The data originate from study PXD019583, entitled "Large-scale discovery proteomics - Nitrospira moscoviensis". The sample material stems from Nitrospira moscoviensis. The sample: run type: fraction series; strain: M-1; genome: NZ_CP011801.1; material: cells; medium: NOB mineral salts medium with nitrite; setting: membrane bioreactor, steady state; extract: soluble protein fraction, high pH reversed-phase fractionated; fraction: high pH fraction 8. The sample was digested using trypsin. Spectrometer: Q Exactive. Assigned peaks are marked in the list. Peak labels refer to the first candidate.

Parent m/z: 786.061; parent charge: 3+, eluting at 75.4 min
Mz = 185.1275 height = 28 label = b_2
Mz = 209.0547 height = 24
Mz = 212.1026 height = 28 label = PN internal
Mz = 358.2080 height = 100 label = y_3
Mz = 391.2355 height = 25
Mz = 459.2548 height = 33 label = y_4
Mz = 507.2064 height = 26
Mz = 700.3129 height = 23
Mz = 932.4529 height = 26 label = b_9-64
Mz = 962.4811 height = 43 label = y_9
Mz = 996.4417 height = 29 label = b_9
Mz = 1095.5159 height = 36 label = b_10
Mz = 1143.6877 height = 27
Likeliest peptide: IADQVNHM[Oxidation]AVLWGFAEVTPNK
ID confidence: highly likely, 90%
PTMs: oxidation on M8
Monoisotopic mass: 2355.1682 Da
Intensity explained: 72%
Cleavages seen: 6 of 20
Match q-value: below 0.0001
Protein's organism: Nitrospira moscoviensis
Observed mass: 2355.161 Da
Order not fixed by the main ion series: I1-A2, D3-A9, L11-W12, G13-V17, P19-K21